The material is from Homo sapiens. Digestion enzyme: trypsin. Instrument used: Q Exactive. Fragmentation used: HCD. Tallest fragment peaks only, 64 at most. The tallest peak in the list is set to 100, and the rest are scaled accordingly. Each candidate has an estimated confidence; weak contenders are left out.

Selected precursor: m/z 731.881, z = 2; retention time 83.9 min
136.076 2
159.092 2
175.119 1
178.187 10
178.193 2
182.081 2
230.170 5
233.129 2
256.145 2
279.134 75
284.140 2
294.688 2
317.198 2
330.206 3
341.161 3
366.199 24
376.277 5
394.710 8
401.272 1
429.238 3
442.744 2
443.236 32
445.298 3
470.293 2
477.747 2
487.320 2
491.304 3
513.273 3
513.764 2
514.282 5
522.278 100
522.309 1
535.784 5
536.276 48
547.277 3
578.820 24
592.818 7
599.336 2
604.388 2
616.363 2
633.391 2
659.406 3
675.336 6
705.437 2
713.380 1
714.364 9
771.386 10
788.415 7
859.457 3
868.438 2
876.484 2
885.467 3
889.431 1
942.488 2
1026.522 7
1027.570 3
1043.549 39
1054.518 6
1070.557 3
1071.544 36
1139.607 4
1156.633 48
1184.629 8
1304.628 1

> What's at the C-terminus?
Tyrosine [Y].

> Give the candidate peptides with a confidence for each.
[+229.1629]-TREDGPWIPY
Certainty: 99%
Alternative assignments: none found

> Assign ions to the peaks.
136.076 → immonium Y
159.092 → immonium W
182.081 → y1
230.170 → tag ion
256.145 → internal PW-28
279.134 → y2
284.140 → internal PW
341.161 → internal GPW
394.710 → b5^2
443.236 → b6^2
470.293 → b2-17
487.320 → b2
536.276 → b7^2
592.818 → b8^2
599.336 → b3-17
616.363 → b3
713.380 → b4-18
714.364 → b4-17
771.386 → b5-17
788.415 → b5
868.438 → b6-17
885.467 → b6
1043.549 → a7
1054.518 → b7-17
1071.544 → b7
1156.633 → a8
1184.629 → b8

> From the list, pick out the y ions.
y1 and y2.

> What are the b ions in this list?
b2, b3, b5, b6, b7 and b8.

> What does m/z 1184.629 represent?
The ion at m/z 1184.629 is b8, corresponding to the first 8 residues (TREDGPWI), charge 1+.

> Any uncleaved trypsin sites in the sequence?
1 (after R2).